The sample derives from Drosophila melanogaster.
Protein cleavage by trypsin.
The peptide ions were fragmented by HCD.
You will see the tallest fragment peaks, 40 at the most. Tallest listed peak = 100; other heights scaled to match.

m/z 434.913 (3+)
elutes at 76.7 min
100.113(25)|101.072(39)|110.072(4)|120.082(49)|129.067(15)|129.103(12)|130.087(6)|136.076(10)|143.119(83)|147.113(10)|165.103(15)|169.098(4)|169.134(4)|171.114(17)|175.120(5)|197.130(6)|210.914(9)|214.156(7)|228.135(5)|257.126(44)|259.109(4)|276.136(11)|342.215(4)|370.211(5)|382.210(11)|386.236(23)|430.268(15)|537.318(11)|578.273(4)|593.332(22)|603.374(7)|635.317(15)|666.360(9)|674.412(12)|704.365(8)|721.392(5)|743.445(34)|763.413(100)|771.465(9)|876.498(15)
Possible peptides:
1. GLGAQLPEAYRK (confidence 0.99)
Modified residues: none; Theoretical neutral mass: 1301.7092 Da; Explained intensity: 54%; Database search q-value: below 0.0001; Species: Drosophila melanogaster; Observed mass: 1301.717 Da; Residues whose order the peaks leave open: G1-L2, A4-Q5, A9-R11
Marked peaks:
100.113(25) = none|101.072(39) = immonium Q|110.072(4) = none|120.082(49) = none|129.067(15) = none|129.103(12) = y1-H2O|130.087(6) = y1-NH3|136.076(10) = immonium Y|143.119(83) = a2|147.113(10) = y1|165.103(15) = none|169.098(4) = none|169.134(4) = none|171.114(17) = b2|175.120(5) = none|197.130(6) = none|210.914(9) = none|214.156(7) = none|228.135(5) = b3|257.126(44) = internal GAQ|259.109(4) = none|276.136(11) = none|342.215(4) = none|370.211(5) = internal LGAQ|382.210(11) = y6^2+|386.236(23) = none|430.268(15) = none|537.318(11) = y4|578.273(4) = none|593.332(22) = none|603.374(7) = none|635.317(15) = none|666.360(9) = y5|674.412(12) = none|704.365(8) = none|721.392(5) = none|743.445(34) = none|763.413(100) = y6|771.465(9) = none|876.498(15) = y7